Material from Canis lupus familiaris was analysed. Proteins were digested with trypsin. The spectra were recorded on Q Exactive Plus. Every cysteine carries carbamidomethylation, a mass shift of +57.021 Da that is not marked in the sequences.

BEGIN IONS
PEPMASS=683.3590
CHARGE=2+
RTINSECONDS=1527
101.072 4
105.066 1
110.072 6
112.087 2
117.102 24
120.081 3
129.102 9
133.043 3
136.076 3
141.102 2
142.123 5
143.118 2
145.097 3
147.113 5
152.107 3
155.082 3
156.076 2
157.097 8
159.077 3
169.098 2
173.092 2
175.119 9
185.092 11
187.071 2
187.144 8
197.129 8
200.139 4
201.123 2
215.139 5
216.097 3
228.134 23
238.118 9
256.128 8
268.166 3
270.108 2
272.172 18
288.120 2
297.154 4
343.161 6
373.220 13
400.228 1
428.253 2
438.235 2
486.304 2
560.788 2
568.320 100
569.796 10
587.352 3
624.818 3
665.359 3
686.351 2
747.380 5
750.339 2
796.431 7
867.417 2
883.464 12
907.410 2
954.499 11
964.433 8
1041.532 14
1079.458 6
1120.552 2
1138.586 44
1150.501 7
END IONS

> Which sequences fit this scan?
VQPSASLDPAQPR [high, 99%]

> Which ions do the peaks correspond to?
101.072 imm Q, 112.087 imm R-NH3, 141.102 internal PA-CO, 157.097 internal PS-CO, 159.077 internal SA, 169.098 internal PA, 175.119 y(1), 185.092 internal PS, 200.139 a(2), 201.123 internal SL, 228.134 b(2), 238.118 internal PSA-H2O, 256.128 internal PSA, 272.172 y(2), 297.154 internal PAQ, 343.161 internal PSAS, 400.228 y(3), 560.788 y(11)-H2O++, 568.320 y(5), 569.796 y(11)++, 624.818 y(12)-H2O++, 665.359 b(7)-H2O, 796.431 y(7), 883.464 y(8), 954.499 y(9), 1041.532 y(10), 1138.586 y(11)
Probably mixed in: LTADGCCTLPTR [z=2] - 215.139 b(2), 373.220 y(3), 486.304 y(4), 587.352 y(5), 747.380 y(6), 907.410 y(7), 964.433 y(8), 1079.458 y(9), 1150.501 y(10)